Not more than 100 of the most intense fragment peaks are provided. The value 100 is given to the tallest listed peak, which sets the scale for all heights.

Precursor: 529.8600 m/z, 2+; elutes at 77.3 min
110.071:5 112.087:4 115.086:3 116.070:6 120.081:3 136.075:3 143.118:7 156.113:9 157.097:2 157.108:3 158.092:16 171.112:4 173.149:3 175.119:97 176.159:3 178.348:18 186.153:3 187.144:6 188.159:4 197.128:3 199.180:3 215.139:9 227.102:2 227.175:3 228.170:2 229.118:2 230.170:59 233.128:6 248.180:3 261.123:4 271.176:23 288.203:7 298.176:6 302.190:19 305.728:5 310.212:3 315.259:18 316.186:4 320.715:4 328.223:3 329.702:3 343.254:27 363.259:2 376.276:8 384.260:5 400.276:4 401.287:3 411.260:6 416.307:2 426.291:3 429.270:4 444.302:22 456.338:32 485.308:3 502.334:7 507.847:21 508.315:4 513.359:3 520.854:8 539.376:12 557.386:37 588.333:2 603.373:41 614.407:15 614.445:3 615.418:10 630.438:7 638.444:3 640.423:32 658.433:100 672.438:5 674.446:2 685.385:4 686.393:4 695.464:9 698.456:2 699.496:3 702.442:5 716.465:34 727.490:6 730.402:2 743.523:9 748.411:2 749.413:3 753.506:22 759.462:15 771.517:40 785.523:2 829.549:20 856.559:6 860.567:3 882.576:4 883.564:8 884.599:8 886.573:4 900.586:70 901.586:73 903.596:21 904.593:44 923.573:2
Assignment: [+229.1629]-LITTLLR - 35% / [+229.1629]-ILTTIIR - 30% / [+229.1629]-IITTILR - 30%
Leucine and isoleucine cannot be told apart here.
Peak assignments (top candidate): b(4) 658.433, y(1) 175.119, tag ion 230.170, b(5) 771.517, b(3) 557.386, y(6) 716.465, b(4)-H2O 640.423, b(2) 456.338, b(1) 343.254, y(2)-NH3 271.176, b(5)-H2O 753.506, a(1) 315.259, y(1)-NH3 158.092, b(3)-H2O 539.376, int. IT 215.139, a(5) 743.523, p-H2O++ 520.854, b(6) 884.599, a(4) 630.438, y(2) 288.203, y(4) 502.334, int. IT-CO 187.144, int. ITT-H2O 298.176, y(3)-NH3 384.260, int. ITT 316.186, int. ITTL 429.270, imm. R-NH3 112.087, y(1)-H2O 157.108, int. TLL-H2O 310.212, y(4)-NH3 485.308, y(3) 401.287, int. LL-CO 199.180, int. LL 227.175, int. IT-H2O 197.128, int. TLL 328.223, y(6)-H2O 698.456

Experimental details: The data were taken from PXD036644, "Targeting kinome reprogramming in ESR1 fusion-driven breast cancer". The study covers Homo sapiens and Mus musculus. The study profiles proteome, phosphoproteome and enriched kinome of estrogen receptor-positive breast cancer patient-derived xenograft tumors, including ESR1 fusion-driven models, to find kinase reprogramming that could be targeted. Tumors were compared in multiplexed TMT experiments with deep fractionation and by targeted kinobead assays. Conditions of this sample: material: patient-derived xenograft tumor; clinical group: ER-positive breast cancer; fraction: 05. Enzyme: trypsin. Instrument: LTQ Orbitrap, HCD.